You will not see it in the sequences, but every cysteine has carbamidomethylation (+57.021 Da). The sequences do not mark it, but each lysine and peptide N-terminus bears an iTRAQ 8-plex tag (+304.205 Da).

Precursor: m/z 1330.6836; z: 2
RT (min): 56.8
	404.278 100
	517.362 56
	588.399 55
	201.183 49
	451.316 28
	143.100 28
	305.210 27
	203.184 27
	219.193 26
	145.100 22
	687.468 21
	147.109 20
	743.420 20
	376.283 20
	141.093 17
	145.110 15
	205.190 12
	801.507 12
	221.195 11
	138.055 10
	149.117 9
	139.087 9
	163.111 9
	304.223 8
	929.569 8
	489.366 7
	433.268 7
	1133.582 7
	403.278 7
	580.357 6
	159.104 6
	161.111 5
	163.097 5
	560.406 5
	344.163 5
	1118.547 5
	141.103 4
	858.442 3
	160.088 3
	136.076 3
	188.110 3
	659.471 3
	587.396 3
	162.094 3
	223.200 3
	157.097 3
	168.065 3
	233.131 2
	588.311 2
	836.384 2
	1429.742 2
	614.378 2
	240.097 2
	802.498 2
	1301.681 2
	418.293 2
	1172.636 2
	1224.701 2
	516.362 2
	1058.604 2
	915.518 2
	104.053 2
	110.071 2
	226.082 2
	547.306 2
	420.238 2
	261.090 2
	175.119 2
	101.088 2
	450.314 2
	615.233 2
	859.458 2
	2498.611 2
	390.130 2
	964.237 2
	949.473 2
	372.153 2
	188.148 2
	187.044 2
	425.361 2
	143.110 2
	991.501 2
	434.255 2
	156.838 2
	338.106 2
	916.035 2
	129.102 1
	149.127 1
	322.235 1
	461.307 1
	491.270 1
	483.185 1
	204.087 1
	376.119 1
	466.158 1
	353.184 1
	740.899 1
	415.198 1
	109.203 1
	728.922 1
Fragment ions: b1 at 404.278 | b2 at 517.362 | b3 at 588.399 | y1 at 451.316 | intact tag at 305.210 | b4 at 687.468 | y3 at 743.420 | a1 at 376.283 | b5 at 801.507 | b6 at 929.569 | a2 at 489.366 | y2 at 580.357 | a3 at 560.406 | y4 at 858.442 | imm(Y) at 136.076 | a4 at 659.471 | b10 at 1429.742 | b9 at 1301.681 | b8 at 1172.636 | b7 at 1058.604 | imm(M) at 104.053 | ME internal at 261.090
Rank 1: VLAVNQENEQLMEDYEK (prob. 0.99)
Modifications: only the fixed ones | Elemental formula: C101[13C]14H186N28[15N]2O39S | Calculated mass: 2659.3625 Da | Intensity explained: 48% | Protein match: Alpha-actinin-1 (ACTN1, P12814) | Residues whose order the peaks leave open: L11-E13

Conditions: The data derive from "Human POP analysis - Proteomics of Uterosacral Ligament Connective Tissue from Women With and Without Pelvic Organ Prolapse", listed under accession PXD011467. The sample was obtained from Homo sapiens. Cleavage enzyme: trypsin. Measured on Q Exactive.